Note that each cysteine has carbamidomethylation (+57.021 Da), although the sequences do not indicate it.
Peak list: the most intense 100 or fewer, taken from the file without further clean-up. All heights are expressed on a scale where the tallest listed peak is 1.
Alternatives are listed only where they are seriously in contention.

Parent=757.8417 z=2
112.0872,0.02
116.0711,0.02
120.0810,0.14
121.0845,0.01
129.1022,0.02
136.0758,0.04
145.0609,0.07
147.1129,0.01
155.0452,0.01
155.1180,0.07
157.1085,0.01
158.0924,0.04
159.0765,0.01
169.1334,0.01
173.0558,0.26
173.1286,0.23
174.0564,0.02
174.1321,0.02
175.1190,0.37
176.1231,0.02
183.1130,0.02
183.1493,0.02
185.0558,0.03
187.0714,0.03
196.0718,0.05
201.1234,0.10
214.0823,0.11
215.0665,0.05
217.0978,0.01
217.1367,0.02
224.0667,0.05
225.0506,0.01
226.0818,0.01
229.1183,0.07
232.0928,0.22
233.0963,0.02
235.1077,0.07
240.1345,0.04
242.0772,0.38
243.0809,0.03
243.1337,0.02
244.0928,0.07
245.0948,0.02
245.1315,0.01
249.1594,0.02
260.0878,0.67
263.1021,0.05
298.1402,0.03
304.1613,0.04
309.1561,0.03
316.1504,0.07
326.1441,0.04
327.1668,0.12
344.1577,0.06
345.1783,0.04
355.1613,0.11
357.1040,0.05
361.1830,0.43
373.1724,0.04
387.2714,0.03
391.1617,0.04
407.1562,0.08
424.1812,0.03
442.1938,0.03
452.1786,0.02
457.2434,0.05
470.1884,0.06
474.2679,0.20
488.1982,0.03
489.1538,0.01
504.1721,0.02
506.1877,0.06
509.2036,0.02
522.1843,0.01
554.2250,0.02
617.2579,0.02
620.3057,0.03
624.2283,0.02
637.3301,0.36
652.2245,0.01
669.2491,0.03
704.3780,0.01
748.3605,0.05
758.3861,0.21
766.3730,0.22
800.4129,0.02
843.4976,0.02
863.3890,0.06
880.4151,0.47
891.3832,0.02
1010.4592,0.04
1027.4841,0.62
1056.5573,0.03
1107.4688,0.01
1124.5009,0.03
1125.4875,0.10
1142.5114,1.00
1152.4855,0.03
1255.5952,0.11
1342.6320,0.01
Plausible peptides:
1) DGSIDFNEYIGER (prob. 99%)
Modified residues: none
Molecular formula: C65H95N17O25
Calculated mass: 1513.6685 Da
Mass error: +0.2 ppm
Share of listed intensity explained: 84%
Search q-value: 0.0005
Neutral mass: 1513.669 Da
Order taken from the database: D1-G2
Peak annotations:
112.0872: imm. R-NH3
120.0810: imm. F
121.0845: imm. F iso1
136.0758: imm. Y
145.0609: a2+
155.0452: b2-H2O+
157.1085: y1-H2O+
158.0924: y1-NH3+
159.0765: int(GE-CO)
173.0558: b2+
173.1286: int(SI-CO)
174.1321: int(SI-CO) iso1
175.1190: y1+
176.1231: y1+ iso1
183.1130: int(SI-H2O)
187.0714: int(GE)
201.1234: int(SI)
226.0818: int(NE-H2O)
229.1183: int(ID)
232.0928: a3+
233.0963: a3+ iso1
235.1077: int(DF-CO)
242.0772: b3-H2O+
243.0809: b3-H2O+ iso1
244.0928: int(NE)
245.0948: int(NE) iso1
260.0878: b3+
263.1021: int(DF)
298.1402: int(SID-H2O)
304.1613: y2+
316.1504: int(SID)
344.1577: y3-NH3+
345.1783: a4+
355.1613: b4-H2O+
361.1830: y3+
373.1724: b4+
391.1617: int(FNE)
407.1562: int(NEY)
457.2434: y4-NH3+
470.1884: b5-H2O+
474.2679: y4+
488.1982: b5+
506.1877: int(DFNE)
554.2250: int(FNEY)
617.2579: b6-H2O+
620.3057: y5-NH3+
637.3301: y5+
748.3605: y6-H2O+
766.3730: y6+
863.3890: y7-NH3+
880.4151: y7+
1010.4592: y8-NH3+
1027.4841: y8+
1124.5009: y9-H2O+
1125.4875: y9-NH3+
1142.5114: y9+
1255.5952: y10+
1342.6320: y11+

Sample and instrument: Species listed for the study: Spodoptera frugiperda and Trichoplusia ni. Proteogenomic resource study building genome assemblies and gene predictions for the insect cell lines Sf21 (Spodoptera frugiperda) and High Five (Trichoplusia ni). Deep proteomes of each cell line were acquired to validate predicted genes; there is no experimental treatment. Experimental condition: strain: Sf21; material: cells; extract: tryptic peptides, high pH reversed-phase prefractionated; method: MaxQuant Andromeda peak list, HCD FTMS. The protein sample was treated with trypsin for digestion. Fragment m/z values are singly charged equivalents where a charge could be assigned, and as recorded otherwise.